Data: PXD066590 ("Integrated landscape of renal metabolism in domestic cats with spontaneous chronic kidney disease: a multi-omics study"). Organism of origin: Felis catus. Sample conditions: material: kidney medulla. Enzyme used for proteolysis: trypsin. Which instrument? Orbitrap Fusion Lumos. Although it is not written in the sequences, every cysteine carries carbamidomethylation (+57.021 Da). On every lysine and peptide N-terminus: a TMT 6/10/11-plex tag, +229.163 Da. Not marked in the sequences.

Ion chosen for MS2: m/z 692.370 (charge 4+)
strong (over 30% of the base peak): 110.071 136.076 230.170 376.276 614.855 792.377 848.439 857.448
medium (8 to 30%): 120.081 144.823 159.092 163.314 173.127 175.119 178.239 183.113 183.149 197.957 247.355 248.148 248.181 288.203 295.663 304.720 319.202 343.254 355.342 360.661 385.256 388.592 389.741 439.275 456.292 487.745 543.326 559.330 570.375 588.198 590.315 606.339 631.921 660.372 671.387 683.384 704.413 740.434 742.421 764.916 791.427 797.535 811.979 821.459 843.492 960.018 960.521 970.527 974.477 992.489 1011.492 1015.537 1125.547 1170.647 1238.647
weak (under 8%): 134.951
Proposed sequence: GTWYSLAMAASDISLLDAQSAPLR
Confidence in the match: fairly high
Competing matches: TLDTMGYNLYHPLGSELTSIRR [very low]
More than one sequence is compatible with the scan.
Chemical formula: C120[13C]4H197N30[15N]O38S
Explained intensity: 28%
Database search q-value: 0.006
Source protein: Beta-lactoglobulin (LGB, P02754)
Position in protein: 33-56
Organism: Bos taurus
Measured neutral mass: 2765.451 Da
Peak identities for the first candidate:
m/z 175.12: y1
m/z 288.20: y2
m/z 385.26: y3
m/z 456.29: y4
m/z 543.33: y5
m/z 671.39: y6
m/z 742.42: y7
m/z 857.45: y8
m/z 970.53: y9
m/z 1170.65: y11
m/z 1015.54: y20²⁺
m/z 136.08: imm Y
m/z 159.09: imm W
m/z 230.17: cleaved tag